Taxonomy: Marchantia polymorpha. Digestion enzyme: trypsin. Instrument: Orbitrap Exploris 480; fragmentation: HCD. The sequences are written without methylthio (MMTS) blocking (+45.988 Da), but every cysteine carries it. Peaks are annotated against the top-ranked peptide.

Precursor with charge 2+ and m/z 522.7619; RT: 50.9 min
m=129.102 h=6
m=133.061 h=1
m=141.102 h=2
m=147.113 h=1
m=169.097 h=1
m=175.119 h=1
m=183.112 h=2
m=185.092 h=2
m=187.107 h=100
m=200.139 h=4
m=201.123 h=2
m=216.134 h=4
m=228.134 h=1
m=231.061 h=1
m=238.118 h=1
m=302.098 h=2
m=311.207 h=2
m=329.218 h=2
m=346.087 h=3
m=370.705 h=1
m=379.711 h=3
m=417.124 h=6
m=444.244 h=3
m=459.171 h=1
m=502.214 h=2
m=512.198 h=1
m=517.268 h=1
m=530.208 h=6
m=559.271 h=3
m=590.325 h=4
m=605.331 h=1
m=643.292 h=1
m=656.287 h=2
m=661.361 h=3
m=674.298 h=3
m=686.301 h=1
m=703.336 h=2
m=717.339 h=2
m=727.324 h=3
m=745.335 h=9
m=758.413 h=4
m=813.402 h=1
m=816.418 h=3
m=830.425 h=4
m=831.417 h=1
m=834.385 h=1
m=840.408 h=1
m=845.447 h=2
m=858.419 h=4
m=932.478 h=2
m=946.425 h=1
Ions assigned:
mz,ion
187.107,y2
216.134,b2
329.218,b3
444.244,b4
559.271,b5
674.298,b6
745.335,b7
858.419,b8
169.097,y2-H2O
311.207,b3-H2O
656.287,b6-H2O
727.324,b7-H2O
840.408,b8-H2O
717.339,a7
830.425,a8
231.061,int(DD)
302.098,int(DDA)
346.087,int(DDD)
417.124,int(DDDA)
459.171,int(LDDD)
Sequence: SKLDDDAIPA
Est. probability: 99%
Mods: none
Precursor error: -4.1 ppm
Share of listed intensity explained: 70%
Bonds covered: 7 of 9
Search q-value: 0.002
Source protein: Nucleolar protein 56 (AXG93_2415s1090, A0A176VUP9)
Protein's organism: Marchantia polymorpha
Measured neutral mass: 1043.509 Da
Cleavage: one end was not made by the enzyme